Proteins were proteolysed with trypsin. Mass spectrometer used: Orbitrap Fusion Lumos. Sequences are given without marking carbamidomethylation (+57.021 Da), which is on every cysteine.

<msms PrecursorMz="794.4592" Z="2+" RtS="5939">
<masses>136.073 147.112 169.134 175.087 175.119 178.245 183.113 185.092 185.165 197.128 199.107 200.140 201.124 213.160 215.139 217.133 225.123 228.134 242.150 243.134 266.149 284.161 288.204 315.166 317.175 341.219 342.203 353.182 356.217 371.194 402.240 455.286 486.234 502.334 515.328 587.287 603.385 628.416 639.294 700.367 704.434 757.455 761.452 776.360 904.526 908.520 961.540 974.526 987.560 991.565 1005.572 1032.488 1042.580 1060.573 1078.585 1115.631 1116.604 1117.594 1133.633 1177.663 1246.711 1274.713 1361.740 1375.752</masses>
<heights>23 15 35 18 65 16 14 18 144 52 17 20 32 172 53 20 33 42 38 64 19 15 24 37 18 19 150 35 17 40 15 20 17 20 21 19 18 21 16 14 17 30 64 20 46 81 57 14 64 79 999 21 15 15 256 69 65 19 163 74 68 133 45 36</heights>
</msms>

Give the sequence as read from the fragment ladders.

Precursor at m/z 794.4592 and 2+, hence neutral mass 1586.904 Da.

The y ions, taken from the C-terminus, build up from water plus a proton (19.018):
y1 175.119: +156.101 = R
y2 288.204: +113.085 = L/I
y4 502.334: +214.130 = a gap that could be L/I + T
y5 603.385: +101.051 = T
y6 704.434: +101.049 = T
y7 761.452: +57.018 = G
y8 908.520: +147.068 = F
y9 1005.572: +97.052 = P
y10 1133.633: +128.061 = Q
y11 1246.711: +113.078 = L/I
y12 1375.752: +129.041 = E
Difference between MH+ and the last y ion: 212.16 = a gap that could be L/I + V

Reading from the N-terminal end, the b series starts at a proton (1.007):
b2 213.160: +212.153 = a gap that could be L/I + V
b3 342.203: +129.043 = E
b4 455.286: +113.083 = L/I

Together the steps give <gap 212.153>ELQPFGTT<gap 214.130>LR, with each open stretch written as its mass. I and L are not distinguished.

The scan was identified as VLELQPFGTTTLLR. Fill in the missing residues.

212.153 Da is VL, whose residues add up to 212.152.
214.130 Da is TL, whose residues add up to 214.132.
Calculated mass 1586.903 Da; observed 1586.904 Da.

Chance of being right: 0.99
Fragment matches: y9+ = 1005.572, b2+ = 213.160, y10+ = 1133.633, b3+ = 342.203, a2+ = 185.165, y8+ = 908.520, y10-H2O+ = 1115.631, y11+ = 1246.711, y1+ = 175.119, y10-NH3+ = 1116.604, y9-H2O+ = 987.560, internal-LE = 243.134, y7+ = 761.452, internal-TL = 215.139, internal-TL-H2O = 197.128, internal-ELQ = 371.194, internal-LQ = 242.150, y12+ = 1375.752, internal-ELQ-H2O = 353.182, internal-LE-H2O = 225.123, y2+ = 288.204, b4+ = 455.286, y4+ = 502.334, y5+ = 603.385, y6+ = 704.434, internal-LEL = 356.217